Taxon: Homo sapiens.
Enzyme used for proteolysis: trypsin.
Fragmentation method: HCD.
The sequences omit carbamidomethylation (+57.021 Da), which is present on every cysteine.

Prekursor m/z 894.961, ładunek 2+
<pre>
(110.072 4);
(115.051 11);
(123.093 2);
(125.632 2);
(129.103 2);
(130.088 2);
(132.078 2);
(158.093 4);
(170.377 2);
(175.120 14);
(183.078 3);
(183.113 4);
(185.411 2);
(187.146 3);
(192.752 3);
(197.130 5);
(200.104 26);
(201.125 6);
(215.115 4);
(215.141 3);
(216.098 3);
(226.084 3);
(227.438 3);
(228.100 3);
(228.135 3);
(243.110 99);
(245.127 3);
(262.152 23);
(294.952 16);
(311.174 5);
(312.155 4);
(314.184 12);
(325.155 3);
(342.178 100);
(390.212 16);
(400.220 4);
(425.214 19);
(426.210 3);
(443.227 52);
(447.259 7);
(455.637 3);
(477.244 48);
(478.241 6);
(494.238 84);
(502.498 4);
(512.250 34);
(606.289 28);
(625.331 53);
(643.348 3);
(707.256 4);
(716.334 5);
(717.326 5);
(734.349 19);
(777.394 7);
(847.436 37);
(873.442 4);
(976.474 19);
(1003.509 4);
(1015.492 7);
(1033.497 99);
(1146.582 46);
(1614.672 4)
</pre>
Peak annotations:
| m/z | ion |
|---|---|
| 175.120 | y1 |
| 262.152 | y2 |
| 390.212 | y3 |
| 477.244 | y4 |
| 606.289 | y5 |
| 734.349 | y6 |
| 847.436 | y7 |
| 976.474 | y8 |
| 1033.497 | y9 |
| 1146.582 | y10 |
| 115.051 | b1 |
| 243.110 | b2 |
| 342.178 | b3 |
| 443.227 | b4 |
| 643.348 | b6 |
| 158.093 | y1-NH3 |
| 245.127 | y2-NH3 |
| 716.334 | y6-H2O |
| 717.326 | y6-NH3 |
| 1015.492 | y9-H2O |
| 226.084 | b2-NH3 |
| 325.155 | b3-NH3 |
| 425.214 | b4-H2O |
| 512.250 | b5-H2O |
| 625.331 | b6-H2O |
| 215.115 | a2 |
| 314.184 | a3 |
| 183.113 | int. VT-H2O |
| 201.125 | int. VT |
| 216.098 | int. SQ |
| 228.135 | int. QV |
Leading candidate: (carb)-AQVTSLLGELQESQSR, very strong, 99%
Modifications: carbamylation on the N-terminus; Chemical formula: C73H125N23O29; Calculated mass: 1787.9014 Da; Intensity explained: 77%; Protein: NF-kappa-B essential modulator (IKBKG, Q9Y6K9); Location: 144-159; Neutral mass: 1787.907 Da; Order taken from the database: S5-L6